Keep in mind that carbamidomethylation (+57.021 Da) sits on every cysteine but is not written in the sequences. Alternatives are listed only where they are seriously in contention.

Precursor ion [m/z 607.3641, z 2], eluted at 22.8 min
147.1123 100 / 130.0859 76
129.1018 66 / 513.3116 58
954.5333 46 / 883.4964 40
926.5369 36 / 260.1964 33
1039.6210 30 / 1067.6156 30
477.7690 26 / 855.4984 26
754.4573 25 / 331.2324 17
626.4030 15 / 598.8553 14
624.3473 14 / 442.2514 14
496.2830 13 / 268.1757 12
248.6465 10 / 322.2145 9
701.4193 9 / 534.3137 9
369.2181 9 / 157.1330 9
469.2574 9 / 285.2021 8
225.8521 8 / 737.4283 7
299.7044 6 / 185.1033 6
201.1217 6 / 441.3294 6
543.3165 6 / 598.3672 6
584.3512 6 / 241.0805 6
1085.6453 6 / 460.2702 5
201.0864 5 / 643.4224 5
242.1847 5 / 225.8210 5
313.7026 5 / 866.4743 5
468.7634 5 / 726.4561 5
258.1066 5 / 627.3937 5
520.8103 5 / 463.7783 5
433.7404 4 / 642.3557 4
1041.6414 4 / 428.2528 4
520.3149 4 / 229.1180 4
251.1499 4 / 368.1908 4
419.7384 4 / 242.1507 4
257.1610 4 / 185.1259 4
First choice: KRLDIQEALK - very strong
Theoretical neutral mass: 1212.7190 Da
Explained intensity: 85%
Organism: Homo sapiens
Stretches of unproven order: L3-D4
Ions assigned:
129.1018: y1-H2O
130.0859: y1-NH3
147.1123: y1
157.1330: internal-AL-CO
185.1259: internal-AL
201.0864: internal-EA
201.1217: internal-LD-CO
229.1180: internal-LD
242.1507: internal-IQ
242.1847: y2-H2O
258.1066: internal-QE
260.1964: y2
268.1757: b2-NH3
285.2021: b2
313.7026: b5^2+
331.2324: y3
369.2181: b6-NH3^2+
433.7404: b7-NH3^2+
442.2514: b7^2+
460.2702: y4
468.7634: b8-H2O^2+
469.2574: b8-NH3^2+
477.7690: b8^2+
496.2830: b4-NH3
513.3116: b4
534.3137: b9^2+
543.3165: y9^2+
598.8553: parent-NH3^2+
626.4030: b5
701.4193: y6
726.4561: a6
737.4283: b6-NH3
754.4573: b6
855.4984: a7
866.4743: b7-NH3
883.4964: b7
926.5369: a8
954.5333: b8
1039.6210: a9
1067.6156: b9

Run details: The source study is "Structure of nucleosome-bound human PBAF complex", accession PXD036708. Sample source (organism): Homo sapiens. Conditions of this sample: strain: Expi293F; material: purified recombinant PBAF complex bound to acetylated nucleosome; treatment: DSS cross-linking with ADP-BeF3. The digesting enzyme was trypsin. Acquisition details: instrument Q Exactive, fragmentation HCD.